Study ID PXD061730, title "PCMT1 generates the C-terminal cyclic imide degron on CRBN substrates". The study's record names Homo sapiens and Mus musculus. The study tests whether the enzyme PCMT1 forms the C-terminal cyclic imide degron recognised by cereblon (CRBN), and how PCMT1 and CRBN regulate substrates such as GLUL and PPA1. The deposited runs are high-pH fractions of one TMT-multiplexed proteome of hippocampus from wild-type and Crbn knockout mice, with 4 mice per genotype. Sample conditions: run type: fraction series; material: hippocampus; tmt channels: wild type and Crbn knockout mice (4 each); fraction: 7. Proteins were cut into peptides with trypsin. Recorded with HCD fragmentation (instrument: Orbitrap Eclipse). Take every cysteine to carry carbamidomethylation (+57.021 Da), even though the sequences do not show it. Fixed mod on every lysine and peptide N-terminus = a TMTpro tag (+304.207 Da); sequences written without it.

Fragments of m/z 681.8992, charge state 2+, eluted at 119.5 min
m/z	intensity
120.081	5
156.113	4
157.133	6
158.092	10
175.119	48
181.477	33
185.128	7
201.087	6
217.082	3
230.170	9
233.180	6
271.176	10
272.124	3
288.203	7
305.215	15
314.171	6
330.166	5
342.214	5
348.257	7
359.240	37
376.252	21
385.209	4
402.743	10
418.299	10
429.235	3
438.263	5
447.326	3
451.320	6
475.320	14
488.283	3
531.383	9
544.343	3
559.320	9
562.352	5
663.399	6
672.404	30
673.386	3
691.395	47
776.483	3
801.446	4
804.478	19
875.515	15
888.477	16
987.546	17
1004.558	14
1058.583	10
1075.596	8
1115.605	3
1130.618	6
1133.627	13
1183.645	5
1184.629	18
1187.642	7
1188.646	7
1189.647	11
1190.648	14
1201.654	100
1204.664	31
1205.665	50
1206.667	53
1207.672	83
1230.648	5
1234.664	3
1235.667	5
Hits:
1. AVSELAEALR (secure, 99%)
PTMs: only the fixed ones
Calculated monoisotopic mass: 1361.7839 Da
Precursor mass error: -0.1 ppm
Backbone bonds with an ion: 9 of 9
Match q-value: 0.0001
Measured neutral mass: 1361.784 Da
Residues whose order the peaks leave open: none
Fragment matches: 158.092 -> y_1-17, 175.119 -> y_1, 271.176 -> y_2-17, 272.124 -> internal AEA, 288.203 -> y_2, 305.215 -> tag ion, 314.171 -> internal ELA, 330.166 -> internal SEL, 342.214 -> y_3-17, 348.257 -> a_1, 359.240 -> y_3, 376.252 -> b_1, 385.209 -> internal LAEA, 429.235 -> internal VSEL, 447.326 -> a_2, 475.320 -> b_2, 488.283 -> y_4, 544.343 -> b_3-18, 559.320 -> y_5, 562.352 -> b_3, 663.399 -> a_4, 672.404 -> y_6, 673.386 -> parent-17^2+, 691.395 -> b_4, 776.483 -> a_5, 801.446 -> y_7, 804.478 -> b_5, 875.515 -> b_6, 888.477 -> y_8, 987.546 -> y_9, 1004.558 -> b_7, 1075.596 -> b_8